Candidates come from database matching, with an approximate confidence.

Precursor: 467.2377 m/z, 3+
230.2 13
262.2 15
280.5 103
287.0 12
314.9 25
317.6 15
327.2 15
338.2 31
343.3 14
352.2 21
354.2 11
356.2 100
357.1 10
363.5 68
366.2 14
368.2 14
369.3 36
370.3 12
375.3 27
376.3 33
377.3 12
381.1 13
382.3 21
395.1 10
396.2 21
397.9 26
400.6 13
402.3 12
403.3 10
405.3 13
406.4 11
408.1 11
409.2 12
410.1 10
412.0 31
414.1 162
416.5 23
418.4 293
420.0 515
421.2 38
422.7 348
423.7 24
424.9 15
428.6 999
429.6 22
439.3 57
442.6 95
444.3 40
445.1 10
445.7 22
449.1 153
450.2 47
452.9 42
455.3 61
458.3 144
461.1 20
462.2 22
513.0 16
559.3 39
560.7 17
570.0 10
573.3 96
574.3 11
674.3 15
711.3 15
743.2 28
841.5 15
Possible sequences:
1) (tmt)-TIETS(ph)PSLSR | good
Modified residues: a TMT 6/10/11-plex tag on the N-terminus and phosphorylation on S5; Theoretical neutral mass: 1398.6959 Da; Precursor mass error: -3.3 ppm; Bond coverage: 4 of 9; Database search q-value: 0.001; Measured neutral mass: 1398.691 Da; Stretches of unproven order: T1-E3, T4-S5, L8-R10
What each peak is: 375.3 (y3), 462.2 (y4), 559.3 (y5), 280.5 (y5^2), 414.1 (y7^2), 573.3 (b3), 314.9 (y6-H3PO4^2), 574.3 (b3+i)

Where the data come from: The biological source of the sample is Homo sapiens. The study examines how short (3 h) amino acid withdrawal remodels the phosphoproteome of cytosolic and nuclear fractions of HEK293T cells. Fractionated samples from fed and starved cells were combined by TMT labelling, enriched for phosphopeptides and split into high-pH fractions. The sample: strain: HEK293T; material: cells; extract: phosphopeptide enrichment (Fe-NTA); fraction: 3. Peptides were produced with trypsin as the protease. Spectra from Orbitrap Fusion Lumos, fragmentation method CID. The fragment scans are low resolution (about ±0.5 m/z).